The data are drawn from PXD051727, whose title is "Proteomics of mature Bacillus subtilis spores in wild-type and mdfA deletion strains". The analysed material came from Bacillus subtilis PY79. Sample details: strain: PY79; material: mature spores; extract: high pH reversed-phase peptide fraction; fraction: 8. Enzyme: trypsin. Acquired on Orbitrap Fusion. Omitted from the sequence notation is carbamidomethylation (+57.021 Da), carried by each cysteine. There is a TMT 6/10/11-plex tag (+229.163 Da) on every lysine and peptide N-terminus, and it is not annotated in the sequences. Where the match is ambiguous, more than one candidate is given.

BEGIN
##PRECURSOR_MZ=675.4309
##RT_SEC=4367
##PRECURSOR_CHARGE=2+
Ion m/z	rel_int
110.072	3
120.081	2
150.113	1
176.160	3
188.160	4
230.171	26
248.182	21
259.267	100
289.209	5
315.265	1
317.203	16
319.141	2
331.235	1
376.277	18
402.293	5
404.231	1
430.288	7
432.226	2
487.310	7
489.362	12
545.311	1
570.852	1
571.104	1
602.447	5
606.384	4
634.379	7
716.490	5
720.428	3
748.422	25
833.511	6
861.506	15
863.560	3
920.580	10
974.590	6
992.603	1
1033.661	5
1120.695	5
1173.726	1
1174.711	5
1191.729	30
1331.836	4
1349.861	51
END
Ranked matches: {"SIGFNIIK": "99%"}
Modifications: only the fixed ones
Error: -0.9 ppm
Bond coverage: 7 of 7
Protein: Uncharacterized protein YwhD (ywhD, P70996)
Organism: Bacillus subtilis
Order not fixed by the main ion series: none
Peak annotations: 120.081 -> imm(F); 230.171 -> tag ion; 289.209 -> a_1; 317.203 -> b_1; 319.141 -> GFN internal; 376.277 -> y_1; 402.293 -> a_2; 430.288 -> b_2; 432.226 -> IGFN internal; 487.310 -> b_3; 489.362 -> y_2; 602.447 -> y_3; 606.384 -> a_4; 634.379 -> b_4; 716.490 -> y_4; 720.428 -> a_5; 748.422 -> b_5; 833.511 -> a_6; 861.506 -> b_6; 863.560 -> y_5; 920.580 -> y_6; 974.590 -> b_7; 1033.661 -> y_7; 1349.861 -> parent